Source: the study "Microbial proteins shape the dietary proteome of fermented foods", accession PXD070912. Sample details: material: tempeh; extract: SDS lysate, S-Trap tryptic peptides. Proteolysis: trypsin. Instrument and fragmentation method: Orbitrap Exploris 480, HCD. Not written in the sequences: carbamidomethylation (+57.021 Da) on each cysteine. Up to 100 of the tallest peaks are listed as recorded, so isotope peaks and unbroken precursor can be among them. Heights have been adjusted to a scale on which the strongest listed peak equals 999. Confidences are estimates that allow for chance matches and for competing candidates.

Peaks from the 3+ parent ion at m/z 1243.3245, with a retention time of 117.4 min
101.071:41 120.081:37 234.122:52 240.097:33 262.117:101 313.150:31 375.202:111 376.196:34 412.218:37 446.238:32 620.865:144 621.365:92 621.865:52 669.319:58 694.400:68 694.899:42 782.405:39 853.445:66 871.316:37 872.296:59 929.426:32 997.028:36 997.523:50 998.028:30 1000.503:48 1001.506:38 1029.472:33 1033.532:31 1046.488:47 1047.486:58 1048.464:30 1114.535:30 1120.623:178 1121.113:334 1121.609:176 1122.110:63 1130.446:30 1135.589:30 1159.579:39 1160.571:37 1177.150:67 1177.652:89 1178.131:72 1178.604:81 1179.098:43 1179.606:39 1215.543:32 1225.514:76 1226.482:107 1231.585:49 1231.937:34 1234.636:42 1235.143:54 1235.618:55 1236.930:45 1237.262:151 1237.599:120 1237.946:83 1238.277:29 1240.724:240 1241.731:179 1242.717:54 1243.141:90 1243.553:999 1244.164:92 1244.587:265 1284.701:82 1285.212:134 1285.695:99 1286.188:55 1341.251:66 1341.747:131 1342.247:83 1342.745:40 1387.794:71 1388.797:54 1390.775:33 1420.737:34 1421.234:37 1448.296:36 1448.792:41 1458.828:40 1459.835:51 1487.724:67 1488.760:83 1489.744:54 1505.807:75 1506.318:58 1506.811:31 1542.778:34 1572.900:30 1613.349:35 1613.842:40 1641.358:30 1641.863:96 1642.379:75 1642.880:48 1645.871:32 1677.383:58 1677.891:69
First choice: NFLAGSQDN(deam)VISQIPSQVQELAFPGSAQAVEKLLK
Certainty: 50%
Lower-ranked matches: NFLAGSQDNVISQIPSQVQELAFPGSAQAVEKLLK via the M+1 peak (10%); NFLAGSQDNVISQ(deam)IPSQVQELAFPGSAQAVEKLLK (10%); NFLAGSQDNVISQIPSQVQ(deam)ELAFPGSAQAVEKLLK (5%); something unlisted (25%)
Observed mass: 3726.952 Da
Matched peaks (first sequence): {"1240.724": "y(12)", "620.865": "y(12)(2+)", "1387.794": "y(13) +F", "694.400": "y(13)(2+)", "1458.828": "y(14) +A", "1120.623": "y(21)(2+)", "1177.150": "y(22)(2+) +I", "1284.701": "y(24)(2+) +SQ", "1341.251": "y(25)(2+) +I", "1390.775": "y(26)(2+) +V", "1448.296": "y(27)(2+) +N(deam)", "1505.807": "y(28)(2+) +D", "1613.349": "y(30)(2+) +SQ", "1641.863": "y(31)(2+) +G", "262.117": "b(2) +NF", "375.202": "b(3) +L", "446.238": "b(4) +A", "1047.486": "b(10)", "1029.472": "b(10)-H2O", "234.122": "a(2)", "313.150": "internal-PSQ", "412.218": "internal-PSQV", "669.319": "internal-PSQVQE", "101.071": "immonium Q", "120.081": "immonium F", "621.365": "y(12)(2+) M+1", "621.865": "y(12)(2+) M+2", "694.899": "y(13)(2+) M+1", "1177.652": "y(22)(2+) M+1", "1241.731": "y(12) M+1", "1285.212": "y(24)(2+) M+1", "1341.747": "y(25)(2+) M+1", "1342.247": "y(25)(2+) M+2", "1342.745": "y(25)(2+) M+3", "1388.797": "y(13) M+1", "1448.792": "y(27)(2+) M+1", "1459.835": "y(14) M+1", "1506.318": "y(28)(2+) M+1", "1506.811": "y(28)(2+) M+2", "1613.842": "y(30)(2+) M+1", "1642.379": "y(31)(2+) M+1", "1642.880": "y(31)(2+) M+2"}